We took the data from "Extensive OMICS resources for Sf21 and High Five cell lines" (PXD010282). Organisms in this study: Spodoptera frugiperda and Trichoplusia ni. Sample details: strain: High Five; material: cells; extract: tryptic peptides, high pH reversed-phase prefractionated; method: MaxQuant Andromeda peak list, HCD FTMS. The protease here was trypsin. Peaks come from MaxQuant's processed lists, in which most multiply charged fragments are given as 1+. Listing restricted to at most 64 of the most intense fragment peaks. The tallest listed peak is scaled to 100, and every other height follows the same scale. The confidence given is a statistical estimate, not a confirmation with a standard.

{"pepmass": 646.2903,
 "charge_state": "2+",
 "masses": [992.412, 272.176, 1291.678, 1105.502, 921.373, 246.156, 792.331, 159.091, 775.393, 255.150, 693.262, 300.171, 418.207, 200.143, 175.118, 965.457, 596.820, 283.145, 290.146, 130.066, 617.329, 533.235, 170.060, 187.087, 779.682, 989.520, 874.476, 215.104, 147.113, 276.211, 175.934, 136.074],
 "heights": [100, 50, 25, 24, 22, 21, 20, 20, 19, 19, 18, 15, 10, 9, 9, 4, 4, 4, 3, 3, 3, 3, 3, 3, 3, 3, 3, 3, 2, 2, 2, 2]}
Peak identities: 175.118 (y1) | 246.156 (y2) | 418.207 (y4) | 533.235 (y5) | 693.262 (y6) | 792.331 (y7) | 921.373 (y8) | 992.412 (y9) | 1105.502 (y10) | 300.171 (b2) | 272.176 (a2) | 159.091 (Imm-W)
First choice: WLAEVC(cam)DGDAR
Est. probability: 0.99
PTMs: carbamidomethylation on C6
Calculated mass: 1290.5663 Da
Precursor mass error: -0.2 ppm
Intensity explained: 73%
Cleavages seen: 9 of 10
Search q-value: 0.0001
Protein match: ATPase WRNIP1-like (LOC113493283, A0A7E5VFC6)
Position in protein: 307-317
Taxon: Trichoplusia ni